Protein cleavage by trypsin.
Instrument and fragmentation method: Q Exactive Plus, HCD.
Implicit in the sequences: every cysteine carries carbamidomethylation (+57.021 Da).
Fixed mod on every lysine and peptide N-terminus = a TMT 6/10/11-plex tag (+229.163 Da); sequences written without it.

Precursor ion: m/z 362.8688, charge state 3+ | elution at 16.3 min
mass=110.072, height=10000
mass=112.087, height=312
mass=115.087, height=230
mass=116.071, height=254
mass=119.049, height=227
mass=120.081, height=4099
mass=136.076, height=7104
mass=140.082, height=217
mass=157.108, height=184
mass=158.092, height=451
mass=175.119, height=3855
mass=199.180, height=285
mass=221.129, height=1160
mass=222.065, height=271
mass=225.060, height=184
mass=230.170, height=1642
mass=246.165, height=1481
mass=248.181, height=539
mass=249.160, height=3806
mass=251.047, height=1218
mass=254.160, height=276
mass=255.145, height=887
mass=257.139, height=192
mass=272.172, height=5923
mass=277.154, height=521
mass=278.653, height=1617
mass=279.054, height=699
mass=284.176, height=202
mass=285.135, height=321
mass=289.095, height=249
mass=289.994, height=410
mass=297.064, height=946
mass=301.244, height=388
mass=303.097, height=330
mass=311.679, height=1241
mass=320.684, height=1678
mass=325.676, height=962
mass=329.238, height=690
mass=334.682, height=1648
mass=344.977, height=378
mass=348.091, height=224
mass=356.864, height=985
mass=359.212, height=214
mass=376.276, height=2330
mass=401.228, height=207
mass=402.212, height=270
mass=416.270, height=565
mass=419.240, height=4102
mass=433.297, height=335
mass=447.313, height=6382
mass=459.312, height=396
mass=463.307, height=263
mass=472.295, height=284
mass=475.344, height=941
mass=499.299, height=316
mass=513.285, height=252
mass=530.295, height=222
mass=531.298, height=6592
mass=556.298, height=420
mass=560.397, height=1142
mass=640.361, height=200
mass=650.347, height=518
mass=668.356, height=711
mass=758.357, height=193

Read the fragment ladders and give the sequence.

The precursor ion (m/z 362.8688, charge 3+) has a neutral mass of 1085.585 Da.

y series, C-terminal residue first, counted from water plus a proton (19.018):
y1 175.119: +156.101 = R
y2 272.172: +97.053 = P
y3 419.240: +147.068 = F
y4 556.298: +137.058 = H
y6 758.357: +202.059 = a gap that may be A + M, or D + S (this step gives no order)
Beyond the last y ion, up to the whole peptide (MH+): 328.23 = V with the terminal +229.16

b ladder, read from the N-terminal end, beginning with a proton (1.007):
b1 329.238: +328.231 = V with the terminal +229.16
b2 416.270: +87.032 = S
b3 531.298: +115.028 = D
b4 668.356: +137.058 = H
Last b -> MH+ - H2O (whole peptide): 400.23 = a gap, left open

Match = VSDHFPR, mass (calc.) = 1085.582 Da.

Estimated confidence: 0.99
Fragment annotation:
175.119,y1
272.172,y2
419.240,y3
556.298,y4
278.653,y4++
758.357,y6
329.238,b1
416.270,b2
531.298,b3
668.356,b4
334.682,b4++
157.108,y1-H2O
158.092,y1-NH3
254.160,y2-H2O
255.145,y2-NH3
401.228,y3-H2O
402.212,y3-NH3
513.285,b3-H2O
650.347,b4-H2O
325.676,b4-H2O++
301.244,a1
640.361,a4
356.864,prec-H2O+++
257.139,int. HF-CO
285.135,int. HF
110.072,immonium H
112.087,immonium R-NH3
120.081,immonium F
230.170,whole tag